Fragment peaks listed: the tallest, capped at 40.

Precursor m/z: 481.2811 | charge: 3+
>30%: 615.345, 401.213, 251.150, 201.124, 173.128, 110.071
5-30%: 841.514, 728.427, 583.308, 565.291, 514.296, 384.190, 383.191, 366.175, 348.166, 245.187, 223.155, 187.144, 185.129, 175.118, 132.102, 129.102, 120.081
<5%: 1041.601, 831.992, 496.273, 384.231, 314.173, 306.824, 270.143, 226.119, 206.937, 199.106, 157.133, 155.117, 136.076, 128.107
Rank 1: SLSIEALITIPER
ID confidence: high
Mods: none | Elemental formula: C64H112N16O21 | Monoisotopic mass: 1440.8188 Da | Precursor mass error: +1.9 ppm | Intensity explained: 60% | Cleavages seen: 7 of 12 | Species: Plasmodium berghei | Measured neutral mass: 1440.821 Da | Residues the ladder does not order: S1-L2, S3-A6, P11-E12
Peaks accounted for: 157.133: internal AL-CO; 173.128: a2+; 175.118: y1+; 185.129: internal AL; 201.124: b2+; 270.143: b3-H2O+; 314.173: internal IEA; 384.190: y3-NH3+; 401.213: y3+; 514.296: y4+; 583.308: b6-H2O+; 615.345: y5+; 728.427: y6+; 841.514: y7+

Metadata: Enzymatic digestion was performed using trypsin. Mass spectrometer used: Q Exactive Plus.